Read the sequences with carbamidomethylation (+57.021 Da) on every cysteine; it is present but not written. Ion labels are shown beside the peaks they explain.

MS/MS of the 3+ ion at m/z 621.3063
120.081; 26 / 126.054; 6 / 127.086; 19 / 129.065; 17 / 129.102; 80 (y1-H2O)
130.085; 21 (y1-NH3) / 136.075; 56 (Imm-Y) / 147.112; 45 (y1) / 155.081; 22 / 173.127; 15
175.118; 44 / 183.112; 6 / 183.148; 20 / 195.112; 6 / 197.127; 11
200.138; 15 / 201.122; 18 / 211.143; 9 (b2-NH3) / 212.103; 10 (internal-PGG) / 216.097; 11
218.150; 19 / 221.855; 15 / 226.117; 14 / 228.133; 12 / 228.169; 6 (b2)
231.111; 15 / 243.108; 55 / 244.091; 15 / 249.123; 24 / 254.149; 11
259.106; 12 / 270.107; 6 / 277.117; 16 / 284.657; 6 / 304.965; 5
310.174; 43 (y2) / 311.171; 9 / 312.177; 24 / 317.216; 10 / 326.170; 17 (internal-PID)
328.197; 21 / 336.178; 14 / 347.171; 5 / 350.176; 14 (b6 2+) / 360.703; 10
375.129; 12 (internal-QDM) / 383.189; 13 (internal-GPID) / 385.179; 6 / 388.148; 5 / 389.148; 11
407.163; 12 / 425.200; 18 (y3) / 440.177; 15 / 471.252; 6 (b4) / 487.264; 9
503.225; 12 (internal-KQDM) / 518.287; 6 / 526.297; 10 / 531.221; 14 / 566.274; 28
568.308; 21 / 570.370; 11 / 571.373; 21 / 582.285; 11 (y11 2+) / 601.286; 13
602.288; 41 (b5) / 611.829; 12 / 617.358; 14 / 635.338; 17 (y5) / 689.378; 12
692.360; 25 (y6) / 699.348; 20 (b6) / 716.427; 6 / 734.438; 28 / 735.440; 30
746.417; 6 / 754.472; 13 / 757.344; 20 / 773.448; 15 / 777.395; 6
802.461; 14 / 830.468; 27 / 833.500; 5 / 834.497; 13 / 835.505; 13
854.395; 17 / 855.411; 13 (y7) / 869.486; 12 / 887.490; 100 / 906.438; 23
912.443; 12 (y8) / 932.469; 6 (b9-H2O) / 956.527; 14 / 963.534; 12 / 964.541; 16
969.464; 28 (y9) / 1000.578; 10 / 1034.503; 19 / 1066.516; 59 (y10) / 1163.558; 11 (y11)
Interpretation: VKQDMPPPGGYGPIDYK
Probability: 0.99
Other possibilities: none
Monoisotopic mass: 1860.9080 Da | Matched intensity: 34% | Bonds covered: 13 of 16 | From protein: NADH dehydrogenase [ubiquinone] 1 alpha subcomplex subunit 13 (Ndufa13, Q9ERS2) | Observed mass: 1860.897 Da
Looks chimeric with: AGNLGGGVVTIER (2+, m/z 621.84): b2 129.065, y1 175.118, b3 243.108, y4 518.287, y5 617.358, y6 716.427, y7 773.448, y8 830.468, y9 887.490, y10 1000.578

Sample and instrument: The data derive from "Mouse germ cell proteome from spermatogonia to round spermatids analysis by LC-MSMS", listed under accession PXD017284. Organism of origin: Mus musculus. The sample: material: male germ cells; fraction: fraction 2. Enzyme used for proteolysis: trypsin. Setup: Q Exactive HF, HCD.